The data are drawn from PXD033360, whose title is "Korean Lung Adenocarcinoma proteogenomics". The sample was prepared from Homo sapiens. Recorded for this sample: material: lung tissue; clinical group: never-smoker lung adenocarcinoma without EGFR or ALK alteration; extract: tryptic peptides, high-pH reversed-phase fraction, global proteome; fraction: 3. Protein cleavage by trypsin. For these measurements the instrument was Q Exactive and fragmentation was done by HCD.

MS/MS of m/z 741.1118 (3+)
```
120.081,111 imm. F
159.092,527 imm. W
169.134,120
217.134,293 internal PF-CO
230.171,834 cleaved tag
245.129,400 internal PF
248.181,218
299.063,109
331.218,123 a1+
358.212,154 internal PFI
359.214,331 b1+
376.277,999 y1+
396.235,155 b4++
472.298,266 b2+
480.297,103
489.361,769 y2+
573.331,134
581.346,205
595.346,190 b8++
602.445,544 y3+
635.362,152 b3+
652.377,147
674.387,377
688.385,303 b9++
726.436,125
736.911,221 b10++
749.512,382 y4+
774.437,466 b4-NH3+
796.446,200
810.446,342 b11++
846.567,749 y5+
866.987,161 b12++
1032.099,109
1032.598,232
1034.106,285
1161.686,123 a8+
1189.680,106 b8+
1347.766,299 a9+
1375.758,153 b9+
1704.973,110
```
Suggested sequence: [TMT6plex]-EIYRPVTTWPFIIK[TMT6plex], confident, 99%
Formula: C103[13C]8H171N21[15N]2O24; Monoisotopic mass: 2220.3076 Da; Precursor mass error: +2.7 ppm; Explained intensity: 79%; Bonds covered: 10 of 13; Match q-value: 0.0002; Source protein: DBH-like monooxygenase protein 1 (MOXD1, Q6UVY6); Location: 497-510; Species: Homo sapiens; Observed mass: 2220.314 Da; Order not shown by the fragments: P5-T8